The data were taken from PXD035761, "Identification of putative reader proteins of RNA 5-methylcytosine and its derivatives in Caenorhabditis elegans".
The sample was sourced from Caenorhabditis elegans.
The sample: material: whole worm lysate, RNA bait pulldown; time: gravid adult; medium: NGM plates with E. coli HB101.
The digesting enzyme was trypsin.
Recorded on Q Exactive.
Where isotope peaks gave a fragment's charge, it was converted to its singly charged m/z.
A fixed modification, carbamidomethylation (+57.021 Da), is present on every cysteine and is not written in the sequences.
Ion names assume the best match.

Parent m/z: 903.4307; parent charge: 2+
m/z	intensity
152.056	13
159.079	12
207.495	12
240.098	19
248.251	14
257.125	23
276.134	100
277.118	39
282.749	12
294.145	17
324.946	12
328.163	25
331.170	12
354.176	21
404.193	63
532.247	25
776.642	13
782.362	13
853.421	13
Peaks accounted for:
294.145  y2
276.134  b2
404.193  b3
532.247  b4
277.118  y2-NH3
257.125  QQ internal
328.163  QAQ internal
354.176  QQP internal
Assignment: FQQQPQQQTAQAQQF
Confidence in the match: very likely, 90%
Monoisotopic mass: 1804.8493 Da | Error: -1.3 ppm | Explained intensity: 69% | Bond coverage: 4 of 14 | From protein: RRM domain-containing protein (sqd-1, Q4W5P0) | Protein positions: 294-308 | Protein's organism: Caenorhabditis elegans